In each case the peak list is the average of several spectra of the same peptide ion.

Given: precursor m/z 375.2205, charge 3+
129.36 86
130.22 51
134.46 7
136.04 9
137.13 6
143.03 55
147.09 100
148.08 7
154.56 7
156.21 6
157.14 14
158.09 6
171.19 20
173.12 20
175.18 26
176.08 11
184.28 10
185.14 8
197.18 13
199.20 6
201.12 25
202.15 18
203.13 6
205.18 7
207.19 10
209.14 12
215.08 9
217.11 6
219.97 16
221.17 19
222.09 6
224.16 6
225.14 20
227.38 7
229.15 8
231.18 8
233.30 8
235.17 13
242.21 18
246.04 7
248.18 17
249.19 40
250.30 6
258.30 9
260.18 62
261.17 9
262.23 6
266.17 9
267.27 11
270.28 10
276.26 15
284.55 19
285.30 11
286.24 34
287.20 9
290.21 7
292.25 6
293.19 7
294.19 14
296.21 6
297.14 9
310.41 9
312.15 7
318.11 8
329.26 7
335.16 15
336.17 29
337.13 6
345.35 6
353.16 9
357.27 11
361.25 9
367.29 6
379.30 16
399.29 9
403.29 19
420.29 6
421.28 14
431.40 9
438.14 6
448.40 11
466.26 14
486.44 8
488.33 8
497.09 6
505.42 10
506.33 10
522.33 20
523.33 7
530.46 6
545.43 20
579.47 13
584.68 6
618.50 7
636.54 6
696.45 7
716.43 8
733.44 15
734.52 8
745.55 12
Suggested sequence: IQHSIGIDIK (99%)
Elemental formula: C50H86N14O15
Share of listed intensity explained: 21%
Matched peaks:
- y1, 147.09
- b2-H2O, 224.16
- b2, 242.21
- y2, 260.18
- b5^2, 290.21
- b3-H2O, 361.25
- b3, 379.30
- b4, 466.26
- y4, 488.33
- y5, 545.43
- b5, 579.47
- b6, 636.54
- y7, 745.55

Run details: Sample organism: Zea mays. Frag. method: HCD. Low-resolution MS/MS; allow 0.5 m/z on fragment masses.